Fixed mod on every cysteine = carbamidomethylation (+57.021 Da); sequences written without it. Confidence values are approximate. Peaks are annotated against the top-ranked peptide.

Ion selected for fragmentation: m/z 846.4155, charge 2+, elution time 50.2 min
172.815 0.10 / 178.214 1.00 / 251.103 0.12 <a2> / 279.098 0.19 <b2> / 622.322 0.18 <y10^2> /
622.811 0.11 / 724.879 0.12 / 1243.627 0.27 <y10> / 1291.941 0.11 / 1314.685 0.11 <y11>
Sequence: DYVAPTANLDQK[GG]DK
How sure: 0.55
Close rivals: anything else (prob. 0.45)

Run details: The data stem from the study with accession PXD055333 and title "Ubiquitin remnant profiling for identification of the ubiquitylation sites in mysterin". The analysed material came from Homo sapiens. Sample conditions: strain: HEK293T; material: cells; genotype: mysterin RING finger and RZ finger mutant (H4014N/H4509A) overexpression; extract: K-ε-GG ubiquitin remnant peptide enrichment. Peptides were generated by digestion with trypsin. Instrument = Orbitrap Fusion Lumos; fragmentation = HCD.